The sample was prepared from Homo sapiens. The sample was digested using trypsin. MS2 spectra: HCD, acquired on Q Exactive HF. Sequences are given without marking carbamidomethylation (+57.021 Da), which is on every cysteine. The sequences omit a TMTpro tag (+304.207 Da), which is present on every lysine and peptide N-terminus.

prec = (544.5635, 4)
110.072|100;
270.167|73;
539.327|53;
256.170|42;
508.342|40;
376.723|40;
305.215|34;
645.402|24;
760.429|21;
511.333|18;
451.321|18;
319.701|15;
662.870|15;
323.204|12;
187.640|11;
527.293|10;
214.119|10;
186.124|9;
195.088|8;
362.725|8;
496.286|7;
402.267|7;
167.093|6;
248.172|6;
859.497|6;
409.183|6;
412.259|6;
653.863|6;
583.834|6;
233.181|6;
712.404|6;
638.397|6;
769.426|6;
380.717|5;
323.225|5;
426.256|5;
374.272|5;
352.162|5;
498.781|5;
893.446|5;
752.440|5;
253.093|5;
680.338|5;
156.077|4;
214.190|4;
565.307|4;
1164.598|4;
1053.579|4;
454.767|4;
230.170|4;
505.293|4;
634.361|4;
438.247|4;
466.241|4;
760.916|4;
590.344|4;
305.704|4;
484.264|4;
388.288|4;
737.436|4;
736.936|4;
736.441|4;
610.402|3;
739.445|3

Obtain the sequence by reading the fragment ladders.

The uncharged mass of the precursor at m/z 544.5635 (4+) is 2174.225 Da.

Stepping through the y ions from the C-terminus, beginning from water plus a proton (19.018):
y1 451.321: +432.303 = K(+304.21)
y2 508.342: +57.021 = G
y3 645.402: +137.060 = H
y4 760.429: +115.027 = D
y5 859.497: +99.068 = V
y7 1053.579: +194.082 = a gap consistent with G + H
The gap from the last y ion to the whole peptide (MH+) is 1121.65, which corresponds to unidentified residues

From a start of one proton (1.007), the b ions read from the N-terminal end:
b1 402.267: +401.260 = P with the terminal +304.21
b2 539.327: +137.060 = H
b3 638.397: +99.070 = V
b4 752.440: +114.043 = N

Across the two ladders, b 752.440 to the complement of y 1053.579: 370.22 = unidentified residues

Together the steps give PHVN(370.22 Da)(194.082 Da)VDHGK, with each open stretch written as its mass.

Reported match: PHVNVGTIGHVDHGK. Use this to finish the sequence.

Gap 370.22 -> VGTI (370.222)
Gap 194.082 -> GH (194.080)
The whole peptide comes to 2174.221 Da, against 2174.225 measured.

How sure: 0.99
Ions assigned:
110.072: imm H
167.093: internal GH-CO
186.124: internal VN-CO
195.088: internal GH
214.119: internal VN
253.093: internal DH
270.167: b(2)^2
305.215: intact tag
319.701: b(3)^2
323.204: y(3)^2
352.162: internal HVD
374.272: a(1)
376.723: b(4)^2
380.717: y(4)^2
402.267: b(1)
409.183: internal GHVD
426.256: b(5)^2
451.321: y(1)
454.767: b(6)^2
496.286: b(7)-H2O^2
498.781: y(6)^2
505.293: b(7)^2
508.342: y(2)
511.333: a(2)
527.293: y(7)^2
539.327: b(2)
583.834: y(8)^2
590.344: b(9)^2
610.402: a(3)
634.361: y(9)^2
638.397: b(3)
645.402: y(3)
653.863: y(10)-H2O^2
662.870: y(10)^2
712.404: y(11)^2
752.440: b(4)
760.429: y(4)
760.916: y(12)-NH3^2
769.426: y(12)^2
859.497: y(5)
1053.579: y(7)